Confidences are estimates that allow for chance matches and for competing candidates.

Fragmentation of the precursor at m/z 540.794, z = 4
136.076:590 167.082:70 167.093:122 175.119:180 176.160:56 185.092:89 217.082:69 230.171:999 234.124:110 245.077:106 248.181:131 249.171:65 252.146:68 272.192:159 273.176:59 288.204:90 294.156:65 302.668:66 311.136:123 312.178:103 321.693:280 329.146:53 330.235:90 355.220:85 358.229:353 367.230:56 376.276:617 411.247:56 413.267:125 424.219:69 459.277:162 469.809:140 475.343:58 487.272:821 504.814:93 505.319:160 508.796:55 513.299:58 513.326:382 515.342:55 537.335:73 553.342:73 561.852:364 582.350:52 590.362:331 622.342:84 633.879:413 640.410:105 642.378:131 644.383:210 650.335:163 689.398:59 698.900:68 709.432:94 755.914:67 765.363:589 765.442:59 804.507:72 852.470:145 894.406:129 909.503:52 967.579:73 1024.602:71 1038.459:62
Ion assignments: 376.276: y1, 413.267: y4(2+), 469.809: y5(2+), 513.326: y6(2+), 561.852: y7(2+), 590.362: y8(2+), 633.879: y9(2+), 755.914: y11(2+), 358.229: b1, 487.272: b2, 650.335: b3, 765.363: b4, 894.406: b5, 1038.459: b7, 709.432: y3-NH3, 355.220: y3-NH3(2+), 504.814: y6-NH3(2+), 553.342: y7-NH3(2+), 689.398: y10-H2O(2+), 330.235: a1, 459.277: a2, 622.342: a3, 167.082: internal PS-H2O, 185.092: internal PS, 217.082: internal ES, 245.077: internal DE, 294.156: internal VH[+57.0215], 329.146: internal SGPS, 136.076: Imm-Y, 230.171: whole tag
Suggested sequence: [+229.1629]-QEYDESGPSIVH[+57.0215]RK[+229.1629]
Estimated confidence: 75%

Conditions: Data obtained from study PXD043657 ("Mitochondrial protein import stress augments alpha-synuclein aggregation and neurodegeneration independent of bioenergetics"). Sampled organism(s): Mus musculus. Sample details: material: spinal cord, Triton X-100 insoluble fraction; extract: 0.5% Triton X-100 insoluble fraction. The protein sample was treated with trypsin for digestion. The experiment used Orbitrap Fusion Lumos as its mass spectrometer.